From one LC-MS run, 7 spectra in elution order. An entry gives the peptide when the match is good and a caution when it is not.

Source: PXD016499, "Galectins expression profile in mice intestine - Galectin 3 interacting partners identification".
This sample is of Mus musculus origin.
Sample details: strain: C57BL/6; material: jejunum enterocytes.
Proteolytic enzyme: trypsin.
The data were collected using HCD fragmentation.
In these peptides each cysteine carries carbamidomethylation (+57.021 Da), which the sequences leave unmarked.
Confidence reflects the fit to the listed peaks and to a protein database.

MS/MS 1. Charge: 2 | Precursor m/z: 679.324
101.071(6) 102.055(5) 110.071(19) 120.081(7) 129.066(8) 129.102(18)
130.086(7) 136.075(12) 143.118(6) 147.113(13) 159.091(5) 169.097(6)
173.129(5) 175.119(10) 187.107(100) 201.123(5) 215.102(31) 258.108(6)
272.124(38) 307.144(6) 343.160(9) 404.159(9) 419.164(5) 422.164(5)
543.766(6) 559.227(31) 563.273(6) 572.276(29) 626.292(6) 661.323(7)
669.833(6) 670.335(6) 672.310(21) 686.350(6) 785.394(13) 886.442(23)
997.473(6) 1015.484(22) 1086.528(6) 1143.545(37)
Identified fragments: 147.113: y1; 307.144: y2; 422.164: y3; 559.227: y4; 672.310: y5; 785.394: y6; 886.442: y7; 1015.484: y8; 1086.528: y9; 543.766: y9++; 1143.545: y10; 572.276: y10++; 215.102: b2; 272.124: b3; 343.160: b4; 129.102: y1-H2O; 130.086: y1-NH3; 404.159: y3-H2O; 997.473: y8-H2O; 563.273: y10-H2O++; 187.107: a2; 101.071: int(GA-CO); 129.066: int(GA); 258.108: int(GAE); 102.055: imm E; 110.071: imm H
Proposed peptide: DVGAETLLHS(+27.99)CK
Assignment confidence: strong
Alternatives: none close

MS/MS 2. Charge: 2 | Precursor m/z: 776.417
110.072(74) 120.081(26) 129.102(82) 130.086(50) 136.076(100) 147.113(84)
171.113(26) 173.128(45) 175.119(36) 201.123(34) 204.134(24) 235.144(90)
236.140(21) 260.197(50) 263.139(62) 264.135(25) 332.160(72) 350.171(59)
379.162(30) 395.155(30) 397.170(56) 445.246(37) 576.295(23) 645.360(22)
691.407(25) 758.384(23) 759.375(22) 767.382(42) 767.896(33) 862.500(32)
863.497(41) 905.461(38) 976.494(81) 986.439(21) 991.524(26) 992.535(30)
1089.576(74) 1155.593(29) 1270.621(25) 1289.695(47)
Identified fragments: 147.113: y1; 204.134: y2; 576.295: y5; 905.461: y8; 976.494: y9; 1089.576: y10; 1289.695: y12; 263.139: b2; 350.171: b3; 129.102: y1-H2O; 130.086: y1-NH3; 332.160: b3-H2O; 445.246: b4-H2O; 235.144: a2; 767.896: precursor-NH3++; 173.128: int(SI-CO); 201.123: int(SI); 136.076: imm Y
Proposed peptide: VYSILAS(+27.99)TLKDEGK
Assignment confidence: moderate
Alternatives: VYSILAST(+27.99)LKDEGK [very weak]

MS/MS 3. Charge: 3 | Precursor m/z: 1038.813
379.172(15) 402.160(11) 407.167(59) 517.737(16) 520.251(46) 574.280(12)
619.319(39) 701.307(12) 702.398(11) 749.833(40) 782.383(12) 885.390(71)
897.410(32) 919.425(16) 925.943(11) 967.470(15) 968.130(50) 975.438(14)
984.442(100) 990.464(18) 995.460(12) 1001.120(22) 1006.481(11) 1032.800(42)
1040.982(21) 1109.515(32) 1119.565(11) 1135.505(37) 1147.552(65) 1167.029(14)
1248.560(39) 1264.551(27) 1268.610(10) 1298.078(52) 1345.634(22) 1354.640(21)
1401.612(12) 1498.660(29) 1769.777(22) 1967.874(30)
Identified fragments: 919.425: y7; 1135.505: y9; 1264.551: y10; 1401.612: y11; 701.307: y11++; 1498.660: y12; 749.833: y12++; 1769.777: y15; 885.390: y15++; 1967.874: y17; 984.442: y17++; 1040.982: y18++; 1109.515: y19++; 1167.029: y20++; 1248.560: y21++; 1354.640: y23++; 407.167: b4; 520.251: b5; 619.319: b6; 782.383: b7; 897.410: b8; 517.737: b9++; 1147.552: b10; 574.280: b10++; 925.943: b17++; 990.464: b18++; 975.438: y17-H2O++; 379.172: a4; 1119.565: a10; 1032.800: precursor-H2O+++
Proposed peptide: (+26.02)-EGGHIVYDHLPTPSSPHESENEECVRI
Assignment confidence: weak
Alternatives: none close

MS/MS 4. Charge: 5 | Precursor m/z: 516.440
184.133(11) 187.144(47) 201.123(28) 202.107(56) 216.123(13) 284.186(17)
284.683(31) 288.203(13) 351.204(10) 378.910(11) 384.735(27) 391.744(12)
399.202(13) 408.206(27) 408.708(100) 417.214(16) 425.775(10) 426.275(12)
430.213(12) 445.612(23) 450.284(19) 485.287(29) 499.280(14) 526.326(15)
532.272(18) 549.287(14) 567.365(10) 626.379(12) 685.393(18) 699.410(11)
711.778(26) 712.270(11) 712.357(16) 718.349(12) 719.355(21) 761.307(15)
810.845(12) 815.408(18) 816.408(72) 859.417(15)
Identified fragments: 549.287: y5; 712.357: y6; 859.417: y7; 430.213: y7++; 201.123: y2-NH3; 532.272: y5-NH3
Proposed peptide: VVTVFSVADGYSENNVFYGHHAK and a calcium ion in place of two protons (+37.947 Da), position not fixed by the fragments
Assignment confidence: weak
Alternatives: none close

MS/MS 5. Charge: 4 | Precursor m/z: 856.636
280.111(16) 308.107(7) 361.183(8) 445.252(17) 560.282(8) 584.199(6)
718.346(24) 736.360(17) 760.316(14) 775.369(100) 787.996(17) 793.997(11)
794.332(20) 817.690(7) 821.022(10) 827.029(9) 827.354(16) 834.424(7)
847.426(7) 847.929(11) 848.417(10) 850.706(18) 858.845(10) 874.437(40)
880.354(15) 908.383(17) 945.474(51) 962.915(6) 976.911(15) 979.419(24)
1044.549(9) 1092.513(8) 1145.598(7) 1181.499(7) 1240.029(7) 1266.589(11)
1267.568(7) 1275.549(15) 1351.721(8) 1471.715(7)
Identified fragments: 445.252: y4; 560.282: y5; 718.346: y7; 775.369: y8; 874.437: y9; 945.474: y10; 1044.549: y11; 1145.598: y12; 1471.715: y16; 736.360: y16++; 308.107: b2; 976.911: b17++; 1240.029: b23++; 1275.549: b24++; 1181.499: b22-H2O++; 280.111: a2
Proposed peptide: CFSIDNPGYEPEVVAVHPGGDTVAVGGTDGNVR plus a calcium ion in place of two protons (+37.947 Da), site not determined
Assignment confidence: weak
Alternatives: none close

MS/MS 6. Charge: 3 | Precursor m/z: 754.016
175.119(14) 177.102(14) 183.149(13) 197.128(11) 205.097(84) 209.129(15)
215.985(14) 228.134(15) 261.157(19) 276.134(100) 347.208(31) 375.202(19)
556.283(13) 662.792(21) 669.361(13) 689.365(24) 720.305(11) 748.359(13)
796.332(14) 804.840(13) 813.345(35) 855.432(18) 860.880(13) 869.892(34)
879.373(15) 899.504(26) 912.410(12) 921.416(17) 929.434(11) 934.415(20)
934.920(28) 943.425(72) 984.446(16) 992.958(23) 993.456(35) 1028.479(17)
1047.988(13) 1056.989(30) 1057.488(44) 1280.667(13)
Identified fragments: 261.157: y2; 556.283: y5; 669.361: y6; 855.432: y8; 720.305: y14++; 813.345: y15++; 869.892: y16++; 943.425: y17++; 992.958: y18++; 1028.479: y19++; 1056.989: y20++; 205.097: b2; 276.134: b3; 375.202: b4; 804.840: y15-NH3++; 860.880: y16-H2O++; 934.415: y17-H2O++; 934.920: y17-NH3++; 984.446: y18-NH3++; 1047.988: y20-H2O++; 177.102: a2; 347.208: a4; 228.134: int(GAV); 993.456: y18++ M+1; 1057.488: y20++ M+1
Proposed peptide: FGAVFLWDTGSSVGEITGHNK, carrying a calcium ion in place of two protons (+37.947 Da) at an undetermined site
Assignment confidence: strong
Alternatives: none close

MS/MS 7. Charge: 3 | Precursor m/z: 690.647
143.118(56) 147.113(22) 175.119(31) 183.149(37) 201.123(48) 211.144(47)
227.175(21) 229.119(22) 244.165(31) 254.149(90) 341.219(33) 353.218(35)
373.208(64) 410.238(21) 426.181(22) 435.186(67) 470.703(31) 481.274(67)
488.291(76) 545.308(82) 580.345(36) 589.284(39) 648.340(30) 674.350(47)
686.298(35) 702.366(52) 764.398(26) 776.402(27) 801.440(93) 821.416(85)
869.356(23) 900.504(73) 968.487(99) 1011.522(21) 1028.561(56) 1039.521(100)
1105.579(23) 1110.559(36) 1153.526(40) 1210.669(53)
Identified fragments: 147.113: y1; 488.291: y4; 545.308: y5; 674.350: y6; 821.416: y7; 968.487: y8; 1039.521: y9; 1110.559: y10; 211.144: b2; 686.298: b7; 183.149: a2
Proposed peptide: (+26.02)-LATGSDDNCAAFFEGPPFK
Assignment confidence: moderate
Alternatives: none close